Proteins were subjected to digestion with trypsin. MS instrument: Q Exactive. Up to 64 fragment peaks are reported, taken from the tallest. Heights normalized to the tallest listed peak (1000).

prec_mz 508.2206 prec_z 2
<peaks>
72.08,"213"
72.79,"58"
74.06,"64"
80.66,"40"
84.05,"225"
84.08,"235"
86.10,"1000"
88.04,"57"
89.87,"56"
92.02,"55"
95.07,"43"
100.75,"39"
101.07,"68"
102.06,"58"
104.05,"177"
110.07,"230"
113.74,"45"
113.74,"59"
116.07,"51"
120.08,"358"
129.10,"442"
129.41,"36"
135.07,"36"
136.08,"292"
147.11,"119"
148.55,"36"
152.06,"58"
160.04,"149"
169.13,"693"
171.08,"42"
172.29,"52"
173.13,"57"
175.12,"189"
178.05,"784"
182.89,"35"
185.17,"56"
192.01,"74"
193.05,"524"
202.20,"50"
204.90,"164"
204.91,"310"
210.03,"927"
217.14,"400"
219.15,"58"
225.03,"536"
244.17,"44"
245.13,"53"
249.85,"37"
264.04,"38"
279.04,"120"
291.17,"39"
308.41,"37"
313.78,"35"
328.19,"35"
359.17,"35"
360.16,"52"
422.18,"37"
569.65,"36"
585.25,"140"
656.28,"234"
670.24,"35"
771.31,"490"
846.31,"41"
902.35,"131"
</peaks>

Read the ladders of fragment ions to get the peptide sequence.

A precursor at m/z 508.2206 with charge 2+ means a neutral mass of 1014.427 Da.

Stepping through the y ions from the C-terminus, beginning from water plus a proton (19.018):
y1 175.12: +156.10 = R
y3 422.18: +247.06 = a gap, perhaps C(+57.02) + S
y4 585.25: +163.07 = Y
y5 656.28: +71.03 = A
y6 771.31: +115.03 = D
y7 902.35: +131.04 = M
Between the last y ion and the whole peptide (MH+): 113.08 = L/I

Take a proton (1.007) as the start and read the b series from the N-terminus:
b2 245.13: +244.12 = a gap, perhaps F + P, or L/I + M
b3 360.16: +115.03 = D

Combined: LMDAY[gap 247.06]R. These steps give only the mass of each gap. I and L are not distinguished.

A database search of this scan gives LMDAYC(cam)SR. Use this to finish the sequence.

The gap of 247.06 is C(cam)S, calculated 247.063.
Calculated mass 1014.426 Da; observed 1014.427 Da.

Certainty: firm, 99%
What each peak is: immonium L/I (86.10), y(6) (771.31), a(2) (217.14), immonium Y (136.08), y(5) (656.28), y(1) (175.12), immonium M (104.05), y(4) (585.25), y(7) (902.35), immonium D (88.04), b(2) (245.13), b(3) (360.16), y(3) (422.18)